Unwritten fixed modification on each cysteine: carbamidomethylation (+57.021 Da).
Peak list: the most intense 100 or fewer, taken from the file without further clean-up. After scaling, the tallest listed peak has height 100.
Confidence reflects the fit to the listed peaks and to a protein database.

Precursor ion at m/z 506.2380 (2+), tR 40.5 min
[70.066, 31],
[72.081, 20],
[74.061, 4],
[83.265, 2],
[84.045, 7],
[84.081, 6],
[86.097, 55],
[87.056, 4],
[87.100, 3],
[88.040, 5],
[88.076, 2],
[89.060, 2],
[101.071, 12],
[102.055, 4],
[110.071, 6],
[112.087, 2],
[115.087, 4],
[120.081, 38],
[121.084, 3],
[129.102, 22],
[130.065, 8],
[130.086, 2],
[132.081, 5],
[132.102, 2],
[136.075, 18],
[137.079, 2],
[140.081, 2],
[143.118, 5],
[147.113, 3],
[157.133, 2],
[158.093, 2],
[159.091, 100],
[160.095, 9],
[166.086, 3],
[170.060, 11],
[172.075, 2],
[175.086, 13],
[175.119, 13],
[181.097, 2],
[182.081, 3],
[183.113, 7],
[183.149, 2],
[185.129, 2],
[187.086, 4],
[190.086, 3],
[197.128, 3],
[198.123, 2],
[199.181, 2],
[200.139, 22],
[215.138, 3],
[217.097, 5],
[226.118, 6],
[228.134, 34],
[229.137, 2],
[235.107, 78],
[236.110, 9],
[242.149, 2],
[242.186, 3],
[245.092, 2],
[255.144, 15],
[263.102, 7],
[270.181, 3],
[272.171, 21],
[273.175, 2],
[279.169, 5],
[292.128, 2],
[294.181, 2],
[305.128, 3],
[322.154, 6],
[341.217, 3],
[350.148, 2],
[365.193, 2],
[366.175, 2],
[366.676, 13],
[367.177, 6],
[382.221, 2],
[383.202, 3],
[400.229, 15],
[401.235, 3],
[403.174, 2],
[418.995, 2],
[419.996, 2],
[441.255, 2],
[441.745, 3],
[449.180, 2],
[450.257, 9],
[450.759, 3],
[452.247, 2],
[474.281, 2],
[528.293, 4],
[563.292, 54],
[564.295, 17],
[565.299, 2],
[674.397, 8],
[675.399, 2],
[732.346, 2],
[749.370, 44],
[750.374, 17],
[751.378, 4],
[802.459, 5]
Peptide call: DFWYQPR - secure
Modified residues: none | Molecular formula: C49H62N12O12 | Mass error: +0.4 ppm | Intensity explained: 62% | Bonds covered: 5 of 6 | Specificity: one end was not made by the enzyme | Order not shown by the fragments: D1-F2
Fragment ions: imm P at 70.066, imm Q-17 at 84.045, a1 at 88.040, imm Q at 101.071, imm R-17 at 112.087, imm F at 120.081, imm F 13C at 121.084, imm Y at 136.075, imm Y 13C at 137.079, y1-17 at 158.093, imm W at 159.091, imm W 13C at 160.095, y1 at 175.119, int. QP-28 at 198.123, int. QP at 226.118, a2 at 235.107, a2 13C at 236.110, b2-18 at 245.092, y2-17 at 255.144, b2 at 263.102, y2 at 272.171, y2 13C at 273.175, int. YQ at 292.128, int. WY-28 at 322.154, int. WY at 350.148, y5-17^2+ at 366.676, y5-17^2+ 13C at 367.177, y3-18 at 382.221, y3-17 at 383.202, y3 at 400.229, y3 13C at 401.235, b3 at 449.180, y4 at 563.292, y4 13C at 564.295, y4 13C2 at 565.299, y5-17 at 732.346, y5 at 749.370, y5 13C at 750.374, y5 13C2 at 751.378

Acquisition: Runs compare knockout and wild-type samples across two acquisition batches. The later batch pairs liver and lung samples from individual knockout and wild-type animals; the earlier batch splits samples into H and L groups. Recorded for this sample: material: lung. Digestion: trypsin. Fragmentation: HCD.